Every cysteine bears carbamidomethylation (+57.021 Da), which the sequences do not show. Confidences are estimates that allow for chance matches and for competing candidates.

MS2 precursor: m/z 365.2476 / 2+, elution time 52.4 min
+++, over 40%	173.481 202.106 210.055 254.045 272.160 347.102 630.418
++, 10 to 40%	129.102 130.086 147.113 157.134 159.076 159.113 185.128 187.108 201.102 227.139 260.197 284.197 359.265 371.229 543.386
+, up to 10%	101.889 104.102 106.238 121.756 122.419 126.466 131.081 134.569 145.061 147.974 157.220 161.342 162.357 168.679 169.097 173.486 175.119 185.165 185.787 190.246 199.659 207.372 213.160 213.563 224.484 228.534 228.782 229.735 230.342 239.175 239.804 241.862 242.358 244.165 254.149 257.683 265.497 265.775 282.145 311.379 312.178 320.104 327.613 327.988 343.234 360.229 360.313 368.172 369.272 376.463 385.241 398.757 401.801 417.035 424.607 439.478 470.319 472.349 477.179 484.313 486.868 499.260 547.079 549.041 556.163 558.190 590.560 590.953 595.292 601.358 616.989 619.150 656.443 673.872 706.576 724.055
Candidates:
  VSALVIK (near certain)
Formula: C34H64N8O9; Monoisotopic mass: 728.4796 Da; Error: +1.4 ppm; Matched intensity: 37%; Measured neutral mass: 728.481 Da; Residues the ladder does not order: none
Labelled peaks: {"129.10": "y1-H2O", "130.09": "y1-NH3", "147.11": "y1", "159.11": "a2", "169.10": "b2-H2O", "187.11": "b2", "254.15": "internal SAL-H2O", "260.20": "y2", "272.16": "internal SAL", "284.20": "internal ALV", "343.23": "a4", "359.27": "y3", "371.23": "b4", "472.35": "y4", "543.39": "y5", "630.42": "y6"}

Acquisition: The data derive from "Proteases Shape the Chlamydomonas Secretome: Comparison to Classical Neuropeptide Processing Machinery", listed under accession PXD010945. Biological source: Chlamydomonas reinhardtii. Conditions of this sample: material: soluble secretome of mating gametes; extract: SDS-PAGE gel slice, tryptic digest. enzyme=trypsin. Spectra from Orbitrap Fusion, fragmentation method HCD.